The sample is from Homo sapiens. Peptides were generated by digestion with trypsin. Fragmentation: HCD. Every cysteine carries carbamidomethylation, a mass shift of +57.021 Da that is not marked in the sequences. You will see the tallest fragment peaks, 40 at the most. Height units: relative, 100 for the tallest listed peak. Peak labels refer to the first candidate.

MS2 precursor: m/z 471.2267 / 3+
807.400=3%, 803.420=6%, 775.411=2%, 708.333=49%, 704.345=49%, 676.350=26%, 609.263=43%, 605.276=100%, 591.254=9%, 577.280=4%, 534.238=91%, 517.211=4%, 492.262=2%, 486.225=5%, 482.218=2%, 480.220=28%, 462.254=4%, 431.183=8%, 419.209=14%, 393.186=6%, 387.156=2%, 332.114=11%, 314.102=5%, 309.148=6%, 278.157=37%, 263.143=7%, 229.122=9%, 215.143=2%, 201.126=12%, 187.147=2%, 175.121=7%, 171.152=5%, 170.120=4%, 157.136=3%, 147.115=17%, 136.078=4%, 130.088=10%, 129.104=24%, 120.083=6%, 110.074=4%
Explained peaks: y1 +K = 147.115; y2 +M = 278.157; y3 +D = 393.186; y4 +S = 480.220; y5 +Q(deam) = 609.263; y6 +V = 708.333; y7 +V = 807.400; b3 +RFD = 419.209; b4 +D = 534.238; b5 +A = 605.276; b6 +V = 704.345; b7 +V = 803.420; y1-H2O = 129.104; y1-NH3 = 130.088; y5-H2O = 591.254; b4-NH3 = 517.211; a5 = 577.280; a6 = 676.350; int(VQ(deam)-CO) = 201.126; int(VQ(deam)) = 229.122; int(Q(deam)SD-H2O) = 314.102; int(Q(deam)SD) = 332.114; int(VQ(deam)SD) = 431.183; Imm-F = 120.083
Top candidate: RFDDAVVQ(deam)SDMK
Confidence: 99%
Mods: deamidation on Q8 | Error: +9.4 ppm | Bonds covered: 9 of 11 | Protein match: Heat shock cognate 71 kDa protein (HSPA8, P11142) | Protein positions: 77-88 | Observed mass: 1410.658 Da